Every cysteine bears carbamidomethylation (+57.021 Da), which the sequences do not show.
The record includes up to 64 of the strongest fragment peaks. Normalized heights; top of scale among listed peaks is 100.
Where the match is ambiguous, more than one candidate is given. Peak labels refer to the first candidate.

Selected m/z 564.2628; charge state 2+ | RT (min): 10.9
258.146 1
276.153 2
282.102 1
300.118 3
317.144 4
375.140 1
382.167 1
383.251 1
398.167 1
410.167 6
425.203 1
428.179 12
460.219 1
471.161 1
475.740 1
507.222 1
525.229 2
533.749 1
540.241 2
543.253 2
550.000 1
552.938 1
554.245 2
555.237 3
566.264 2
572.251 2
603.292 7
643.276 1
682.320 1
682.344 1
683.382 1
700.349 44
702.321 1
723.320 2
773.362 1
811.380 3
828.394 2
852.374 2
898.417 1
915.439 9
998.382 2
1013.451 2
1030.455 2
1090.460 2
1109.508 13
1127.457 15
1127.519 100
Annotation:
276.15  y2
603.29  y5
700.35  y6
828.39  y7
915.44  y8
1030.46  y9
300.12  b3
428.18  b4
525.23  b5
723.32  b7
852.37  b8
258.15  y2-H2O
682.34  y6-H2O
811.38  y7-NH3
898.42  y8-NH3
1013.45  y9-NH3
410.17  b4-H2O
507.22  b5-H2O
1127.52  precursor
425.20  internal PPTE
554.25  internal PPTEE
ID: PDSQPPTEEK
Assignment confidence: 0.99
Alternatives: none found
Calculated monoisotopic mass: 1126.5142 Da
Mass error: -2.8 ppm
Cleavages seen: 7 of 9
Source protein: Peptidase M23 (Amuc_0253, B2UME7)
Protein positions: 277-286
Protein's organism: Akkermansia muciniphila

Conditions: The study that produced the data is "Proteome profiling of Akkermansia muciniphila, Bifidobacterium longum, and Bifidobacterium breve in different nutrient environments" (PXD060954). The sample material stems from Akkermansia muciniphila ATCC BAA-835. Sample conditions: strain: ATCC BAA-835; treatment: monoculture; medium: BHI base medium; material: cell pellet; time: 24 h. The peptides come from proteins digested with trypsin. Spectrometer: timsTOF Pro.